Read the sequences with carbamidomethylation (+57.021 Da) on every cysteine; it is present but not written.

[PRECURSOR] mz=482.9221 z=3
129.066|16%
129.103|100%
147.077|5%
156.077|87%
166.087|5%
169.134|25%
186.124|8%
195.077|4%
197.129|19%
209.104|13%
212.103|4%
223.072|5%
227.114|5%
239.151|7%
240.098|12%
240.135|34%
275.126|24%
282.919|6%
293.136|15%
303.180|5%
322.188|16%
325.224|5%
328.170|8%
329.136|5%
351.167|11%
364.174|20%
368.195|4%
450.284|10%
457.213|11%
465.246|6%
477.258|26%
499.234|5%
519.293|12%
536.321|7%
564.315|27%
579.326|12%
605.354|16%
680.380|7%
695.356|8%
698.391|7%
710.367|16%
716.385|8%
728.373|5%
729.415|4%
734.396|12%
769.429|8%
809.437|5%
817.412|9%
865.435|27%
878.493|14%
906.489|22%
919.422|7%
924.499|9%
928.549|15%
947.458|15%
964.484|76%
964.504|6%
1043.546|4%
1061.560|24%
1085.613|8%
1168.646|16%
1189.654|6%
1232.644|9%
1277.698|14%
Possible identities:
  EQKPVMEKIAHH, very high, 99%
PTMs: none
Molecular formula: C63H103N19O18S
Monoisotopic mass: 1445.7449 Da
Precursor error: -0.3 ppm
Matched intensity: 41%
Organism: Caenorhabditis elegans
Precursor neutral mass: 1445.744 Da
Order not shown by the fragments: E1-Q2
Identified fragments:
156.077 → y1
293.136 → y2
364.174 → y3
477.258 → y4
605.354 → y5
303.180 → y5 2+
734.396 → y6
865.435 → y7
964.504 → y8
1061.560 → y9
1189.654 → y10
275.126 → y2-H2O
716.385 → y6-H2O
1043.546 → y9-H2O
240.098 → b2-H2O
368.195 → b3-H2O
465.246 → b4-H2O
564.315 → b5-H2O
695.356 → b6-H2O
322.188 → int(IAH)
325.224 → int(KPV)
328.170 → int(PVM)
450.284 → int(KIAH)
457.213 → int(PVME)
698.391 → int(PVMEKI)

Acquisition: Sample species: Caenorhabditis elegans. Sample conditions: strain: syp-4::ha(ie29); gfp::cosa-1(meIs8); genotype: HA-tagged SYP-4, GFP-tagged COSA-1; material: meiotic nuclei from germline; time: young adult (48 hours after L1); medium: peptone-enriched nematode growth medium with E. coli OP50; treatment: bait: anti-HA antibody (SYP-4::HA); extract: anti-HA immunoprecipitation, in-gel digestion. Protein cleavage by chymotrypsin.